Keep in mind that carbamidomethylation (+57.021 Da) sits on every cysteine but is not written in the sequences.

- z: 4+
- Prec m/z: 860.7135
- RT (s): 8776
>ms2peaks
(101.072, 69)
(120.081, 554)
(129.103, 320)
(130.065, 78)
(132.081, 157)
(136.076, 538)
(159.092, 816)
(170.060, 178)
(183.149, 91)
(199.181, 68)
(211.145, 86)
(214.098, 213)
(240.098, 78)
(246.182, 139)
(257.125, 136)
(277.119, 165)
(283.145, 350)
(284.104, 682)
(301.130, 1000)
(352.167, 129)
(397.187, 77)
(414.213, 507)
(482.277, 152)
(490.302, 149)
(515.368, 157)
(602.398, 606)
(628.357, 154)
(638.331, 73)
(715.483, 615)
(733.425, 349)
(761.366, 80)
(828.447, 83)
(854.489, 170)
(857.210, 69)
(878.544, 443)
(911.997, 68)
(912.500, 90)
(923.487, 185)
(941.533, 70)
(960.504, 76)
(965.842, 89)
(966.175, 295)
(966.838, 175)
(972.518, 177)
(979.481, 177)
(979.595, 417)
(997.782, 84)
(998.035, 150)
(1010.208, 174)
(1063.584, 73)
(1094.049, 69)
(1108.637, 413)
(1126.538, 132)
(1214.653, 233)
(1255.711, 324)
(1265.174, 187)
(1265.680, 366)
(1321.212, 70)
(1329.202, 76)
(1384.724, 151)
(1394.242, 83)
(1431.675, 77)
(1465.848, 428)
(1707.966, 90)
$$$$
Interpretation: WNLLQQQTTTTSSKN[+0.9840]LEPLFETYLSVLRK
Probability: 0.99
Molecular formula: C155H247N39O49 | Intensity explained: 74% | Protein match: Keratin, type II cytoskeletal 4 (KRT4, P19013) | Precursor neutral mass: 3438.825 Da | Order taken from the database: W1-N2, L4-Q6, T9-K14, L16-E17, P18-L19, V26-K29
Fragment matches:
m/z 101.072: Imm-Q
m/z 120.081: Imm-F
m/z 129.103: y1-H2O
m/z 136.076: Imm-Y
m/z 159.092: Imm-W
m/z 183.149: int(PL-CO)
m/z 211.145: int(PL)
m/z 257.125: int(QQ)
m/z 277.119: int(FE)
m/z 284.104: b2-NH3
m/z 301.130: b2
m/z 397.187: b3-NH3
m/z 414.213: b3
m/z 490.302: y8 2+
m/z 515.368: y4
m/z 602.398: y5
m/z 628.357: y10 2+
m/z 638.331: b5-NH3
m/z 715.483: y6
m/z 733.425: y12 2+
m/z 854.489: y14 2+
m/z 878.544: y7
m/z 911.997: y15 2+
m/z 912.500: y15 2+ iso1
m/z 979.481: b17-NH3 2+
m/z 979.595: y8
m/z 1108.637: y9
m/z 1214.653: y21 2+
m/z 1255.711: y10
m/z 1265.174: y22 2+
m/z 1265.680: y22 2+ iso1
m/z 1329.202: y23 2+
m/z 1384.724: y24-NH3 2+
m/z 1465.848: y12
m/z 1707.966: y14

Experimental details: Organism(s): Homo sapiens. The sample: material: stimulated saliva; extract: LysC and trypsin digest; method: nano-LC C18 reversed phase, Q Exactive HF, top12 DDA HCD. Peptides were generated by digestion with trypsin. The fragmentation method was HCD.